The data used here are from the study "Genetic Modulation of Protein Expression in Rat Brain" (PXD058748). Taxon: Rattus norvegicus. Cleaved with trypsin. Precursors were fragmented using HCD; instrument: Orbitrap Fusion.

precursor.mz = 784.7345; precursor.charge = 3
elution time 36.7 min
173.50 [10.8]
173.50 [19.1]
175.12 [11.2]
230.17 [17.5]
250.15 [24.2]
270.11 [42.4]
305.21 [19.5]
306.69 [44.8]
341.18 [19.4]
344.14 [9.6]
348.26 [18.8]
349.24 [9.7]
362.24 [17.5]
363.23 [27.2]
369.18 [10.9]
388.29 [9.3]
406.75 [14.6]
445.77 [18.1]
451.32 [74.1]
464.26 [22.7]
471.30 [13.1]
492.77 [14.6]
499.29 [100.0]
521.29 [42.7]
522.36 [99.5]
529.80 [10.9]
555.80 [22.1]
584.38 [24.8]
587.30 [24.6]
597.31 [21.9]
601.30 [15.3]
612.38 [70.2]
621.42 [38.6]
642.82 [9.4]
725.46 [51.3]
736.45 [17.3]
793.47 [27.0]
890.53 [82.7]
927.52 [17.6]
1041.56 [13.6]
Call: (+304.21)-GHIISDGGC(+57.02)TC(+57.02)PGDVAK(+304.21) (0.99)
Mods: a TMTpro tag on the N-terminus, carbamidomethylation on C9, carbamidomethylation on C11 and a TMTpro tag on K17; Molecular formula: C86[13C]14H164N24[15N]4O32S2; Mass error: -1.8 ppm; Cleavages seen: 15 of 16; Protein: GMP reductase (Gmpr, A0ABK0LKF6); Protein positions: 264-280; Species: Rattus norvegicus; Neutral mass: 2351.182 Da; Residues the ladder does not order: T10-C11
Fragment assignments: 451.32 = y1+, 522.36 = y2+, 621.42 = y3+, 736.45 = y4+, 793.47 = y5+, 890.53 = y6+, 445.77 = y6++, 362.24 = b1+, 499.29 = b2+, 250.15 = b2++, 612.38 = b3+, 306.69 = b3++, 725.46 = b4+, 363.23 = b4++, 406.75 = b5++, 927.52 = b6+, 464.26 = b6++, 492.77 = b7++, 1041.56 = b8+, 521.29 = b8++, 601.30 = b9++, 642.82 = b10-H2O++, 471.30 = a2+, 584.38 = a3+, 270.11 = internal PGD, 369.18 = internal PGDV, 305.21 = whole tag